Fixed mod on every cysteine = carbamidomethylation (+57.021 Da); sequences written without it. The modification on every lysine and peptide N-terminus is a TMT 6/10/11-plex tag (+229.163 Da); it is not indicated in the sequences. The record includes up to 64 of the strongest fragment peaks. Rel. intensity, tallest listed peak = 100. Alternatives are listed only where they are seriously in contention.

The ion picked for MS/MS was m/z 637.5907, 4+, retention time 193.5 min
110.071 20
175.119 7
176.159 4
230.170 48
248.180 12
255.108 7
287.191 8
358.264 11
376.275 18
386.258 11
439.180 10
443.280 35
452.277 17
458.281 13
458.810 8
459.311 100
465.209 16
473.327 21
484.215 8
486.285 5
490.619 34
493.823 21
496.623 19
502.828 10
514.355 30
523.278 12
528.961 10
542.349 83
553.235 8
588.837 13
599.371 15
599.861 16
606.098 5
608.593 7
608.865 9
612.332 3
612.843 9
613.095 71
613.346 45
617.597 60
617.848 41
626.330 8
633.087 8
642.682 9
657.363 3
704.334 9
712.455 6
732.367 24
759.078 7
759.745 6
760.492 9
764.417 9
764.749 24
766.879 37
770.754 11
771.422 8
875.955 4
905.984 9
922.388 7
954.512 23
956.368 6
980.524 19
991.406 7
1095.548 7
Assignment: GVGVPPEDDRPDS[Phospho]PSKK
Certainty: very high
Formula: C99[13C]12H183N25[15N]3O37P
Error: -0.5 ppm
Intensity explained: 57%
Backbone bonds with an ion: 10 of 16
From protein: Cilia- and flagella-associated protein 46 (CFAP46, A8ICS9)
Precursor neutral mass: 2546.334 Da
Order not shown by the fragments: P5-D8, P11-D12, P14-K16
Peaks accounted for:
| m/z | ion |
|---|---|
| 230.170 | intact tag |
| 287.191 | b1 |
| 358.264 | a2 |
| 376.275 | y1 |
| 386.258 | b2 |
| 439.180 | int. PPED |
| 443.280 | b3 |
| 459.311 | y4++ |
| 484.215 | int. DDRP |
| 493.823 | y5-H3PO4++ |
| 514.355 | a4 |
| 523.278 | y9+++ |
| 542.349 | b4 |
| 599.861 | y7-H3PO4++ |
| 613.095 | parent-H3PO4++++ |
| 613.346 | parent-H3PO4++++ iso1 |
| 626.330 | b10++ |
| 633.087 | parent-H2O++++ |
| 732.367 | b12++ |
| 766.879 | b13-H3PO4++ |
| 905.984 | y12-H3PO4++ |
| 954.512 | y13-H3PO4++ |
| 980.524 | b8 |
| 1095.548 | b9 |

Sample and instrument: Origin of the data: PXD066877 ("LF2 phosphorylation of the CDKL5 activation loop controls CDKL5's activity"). Source organism: Chlamydomonas reinhardtii. Conditions of this sample: method: TMT 6-plex, Q Exactive Plus. The protein sample was treated with trypsin for digestion. The fragments were produced by HCD.